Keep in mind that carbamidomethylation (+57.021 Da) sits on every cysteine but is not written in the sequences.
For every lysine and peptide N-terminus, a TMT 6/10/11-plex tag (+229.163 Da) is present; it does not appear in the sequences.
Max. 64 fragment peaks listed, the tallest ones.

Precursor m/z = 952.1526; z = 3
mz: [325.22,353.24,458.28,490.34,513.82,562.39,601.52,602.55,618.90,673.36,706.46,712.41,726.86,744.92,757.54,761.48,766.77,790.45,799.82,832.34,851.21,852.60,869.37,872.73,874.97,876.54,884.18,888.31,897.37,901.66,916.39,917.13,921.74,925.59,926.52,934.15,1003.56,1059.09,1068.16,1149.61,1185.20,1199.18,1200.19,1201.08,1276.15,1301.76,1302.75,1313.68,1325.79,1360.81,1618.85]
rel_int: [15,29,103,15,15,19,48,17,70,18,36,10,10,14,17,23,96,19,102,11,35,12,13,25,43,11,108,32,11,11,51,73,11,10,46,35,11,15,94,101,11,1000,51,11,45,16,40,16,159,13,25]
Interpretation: RPHDYQPLPGMSENPSVYVPGVVS
Confidence: probable, 90%
Alternatives: none
Mods: only the fixed ones
Elemental formula: C125[13C]4H197N32[15N]O38S
Monoisotopic mass: 2853.4323 Da
Precursor error: +1.3 ppm
Backbone bonds with an ion: 7 of 23
Protein's organism: Homo sapiens
Specificity: one end was not made by the enzyme
Identified fragments: 458.28 y5+ | 618.90 b8++ | 766.77 b18+++ | 799.82 b19+++ | 851.21 b21+++ | 884.18 b22+++ | 926.52 b14++ | 1068.16 b17++ | 1149.61 b18++ | 1199.18 b19++ | 1276.15 b21++ | 1325.79 b22++ | 1618.85 y16+

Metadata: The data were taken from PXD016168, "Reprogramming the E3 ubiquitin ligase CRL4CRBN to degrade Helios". The sample was taken from Homo sapiens. Recorded for this sample: run type: fraction series; strain: Jurkat; material: cells; health: T-cell acute lymphoblastic leukemia cell line; time: 4 hours; tmt channels: vehicle (DMSO) x3, ALV1 1 µM, ALV2 1 µM; fraction: 13. The protease here was trypsin. Acquired on Orbitrap Fusion Lumos with CID. Fragment masses are of low resolution, good to about 0.5 m/z.